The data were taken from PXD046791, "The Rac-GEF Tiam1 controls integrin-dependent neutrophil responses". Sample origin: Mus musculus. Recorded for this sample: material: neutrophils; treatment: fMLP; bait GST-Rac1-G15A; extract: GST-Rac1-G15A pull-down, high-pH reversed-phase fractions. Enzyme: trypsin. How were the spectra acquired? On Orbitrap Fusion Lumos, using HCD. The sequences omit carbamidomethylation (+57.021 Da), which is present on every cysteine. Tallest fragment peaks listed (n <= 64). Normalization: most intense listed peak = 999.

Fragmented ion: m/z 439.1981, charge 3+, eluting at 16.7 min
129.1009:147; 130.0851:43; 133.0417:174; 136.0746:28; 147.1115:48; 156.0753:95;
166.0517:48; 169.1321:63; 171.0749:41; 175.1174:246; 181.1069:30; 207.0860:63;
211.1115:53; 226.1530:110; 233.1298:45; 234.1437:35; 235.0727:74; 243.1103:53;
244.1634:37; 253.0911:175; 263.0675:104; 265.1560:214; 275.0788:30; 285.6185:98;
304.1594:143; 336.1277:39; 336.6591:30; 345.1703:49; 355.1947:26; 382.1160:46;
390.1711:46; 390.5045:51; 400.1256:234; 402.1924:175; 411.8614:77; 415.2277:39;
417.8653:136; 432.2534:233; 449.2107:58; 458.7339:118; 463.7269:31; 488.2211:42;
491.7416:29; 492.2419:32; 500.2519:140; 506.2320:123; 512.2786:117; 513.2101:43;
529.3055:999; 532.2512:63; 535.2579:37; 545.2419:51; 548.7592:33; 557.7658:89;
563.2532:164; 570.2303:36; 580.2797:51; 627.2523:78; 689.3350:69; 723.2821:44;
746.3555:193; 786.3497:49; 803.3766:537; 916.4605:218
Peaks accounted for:
- 175.1174: y1
- 304.1594: y2
- 432.2534: y3
- 529.3055: y4
- 265.1560: y4++
- 689.3350: y5
- 345.1703: y5++
- 746.3555: y6
- 803.3766: y7
- 402.1924: y7++
- 916.4605: y8
- 458.7339: y8++
- 532.2512: y9++
- 253.0911: b2
- 400.1256: b3
- 513.2101: b4
- 570.2303: b5
- 285.6185: b5++
- 627.2523: b6
- 415.2277: y3-NH3
- 512.2786: y4-NH3
- 336.6591: y5-NH3++
- 786.3497: y7-NH3
- 500.2519: y9-CH4SO++
- 336.1277: b3-CH4SO
- 382.1160: b3-H2O
- 449.2107: b4-CH4SO
- 506.2320: b5-CH4SO
- 563.2532: b6-CH4SO
- 723.2821: b7-CH4SO
- 417.8653: prec-CH4SO+++
- 226.1530: int PK
- 235.0727: int N(deam)M(ox)-CO
- 263.0675: int N(deam)M(ox)
- 275.0788: int GGC
- 355.1947: int PKE
- 133.0417: imm C(cam)
Rank 1: HN(deam)M(ox)LGGCPKER, probability 0.98
Modifications: deamidation on N2 and oxidation on M3 | Elemental formula: C52H86N18O18S2 | Precursor mass error: -6.4 ppm | Matched intensity: 80% | Backbone bonds with an ion: 9 of 10 | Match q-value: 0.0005 | Taxon: Schistosoma japonicum | Precursor neutral mass: 1314.572 Da | Order taken from the database: H1-N2